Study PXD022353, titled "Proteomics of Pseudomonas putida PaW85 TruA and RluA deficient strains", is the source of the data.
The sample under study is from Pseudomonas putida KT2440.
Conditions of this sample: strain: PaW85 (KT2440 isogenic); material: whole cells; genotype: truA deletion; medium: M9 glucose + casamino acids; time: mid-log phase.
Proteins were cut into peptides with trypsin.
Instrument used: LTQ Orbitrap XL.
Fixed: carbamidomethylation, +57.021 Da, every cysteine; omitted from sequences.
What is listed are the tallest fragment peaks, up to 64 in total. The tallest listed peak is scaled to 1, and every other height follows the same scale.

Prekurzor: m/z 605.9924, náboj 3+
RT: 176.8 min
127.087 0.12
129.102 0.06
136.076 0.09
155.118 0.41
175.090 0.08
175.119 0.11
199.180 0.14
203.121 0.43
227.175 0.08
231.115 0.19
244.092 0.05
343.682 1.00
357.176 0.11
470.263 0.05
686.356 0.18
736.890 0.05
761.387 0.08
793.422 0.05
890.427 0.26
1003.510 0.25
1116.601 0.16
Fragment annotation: {"175.119": "y1", "203.121": "a2", "231.115": "b2", "244.092": "int DAG", "357.176": "int IEN", "736.890": "y14(2+)", "761.387": "y7", "793.422": "y15(2+)", "890.427": "y8", "1003.510": "y9", "1116.601": "y10"}
Interpretation: VMIDAGLLIENAESGKR
Certainty: 90%
Modifications: none
Formula: C77H134N22O26S
Calculated monoisotopic mass: 1814.9560 Da
Error: -0.4 ppm
Intensity explained: 44%
Backbone bonds with an ion: 7 of 16
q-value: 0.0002
Species: Pseudomonas putida
Neutral mass: 1814.955 Da